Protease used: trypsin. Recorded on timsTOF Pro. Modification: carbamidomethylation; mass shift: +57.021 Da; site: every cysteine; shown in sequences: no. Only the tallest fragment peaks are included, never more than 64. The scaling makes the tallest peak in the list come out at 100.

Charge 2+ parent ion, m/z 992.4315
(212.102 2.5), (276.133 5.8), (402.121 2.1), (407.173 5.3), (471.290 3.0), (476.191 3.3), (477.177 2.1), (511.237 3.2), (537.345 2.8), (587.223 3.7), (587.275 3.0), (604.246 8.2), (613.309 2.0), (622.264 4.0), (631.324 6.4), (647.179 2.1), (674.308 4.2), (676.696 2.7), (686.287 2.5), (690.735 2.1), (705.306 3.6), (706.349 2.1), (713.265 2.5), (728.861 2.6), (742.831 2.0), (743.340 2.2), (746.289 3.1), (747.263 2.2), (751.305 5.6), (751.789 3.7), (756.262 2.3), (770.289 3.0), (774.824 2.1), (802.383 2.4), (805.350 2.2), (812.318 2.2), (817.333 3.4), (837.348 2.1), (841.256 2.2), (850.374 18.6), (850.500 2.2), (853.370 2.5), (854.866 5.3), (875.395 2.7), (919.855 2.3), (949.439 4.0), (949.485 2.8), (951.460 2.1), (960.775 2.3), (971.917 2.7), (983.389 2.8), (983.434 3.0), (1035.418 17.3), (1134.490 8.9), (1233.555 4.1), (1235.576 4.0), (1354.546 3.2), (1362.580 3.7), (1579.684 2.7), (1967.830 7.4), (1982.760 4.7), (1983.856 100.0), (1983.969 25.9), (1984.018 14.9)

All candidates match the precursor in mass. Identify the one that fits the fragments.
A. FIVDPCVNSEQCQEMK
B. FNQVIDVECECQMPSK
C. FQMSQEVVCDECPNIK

C

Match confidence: near certain, 99%
Marked peaks: 276.133: b2 | 407.173: b3 | 471.290: y4 | 476.191: b4-H2O | 477.177: b4-NH3 | 604.246: b5-H2O | 622.264: b5 | 631.324: y5 | 743.340: y6-NH3 | 751.305: b6 | 850.374: b7 | 854.866: y14²⁺ | 875.395: y7 | 949.439: b8 | 983.434: precursor-H2O²⁺ | 1035.418: y8 | 1134.490: y9 | 1233.555: y10 | 1983.856: precursor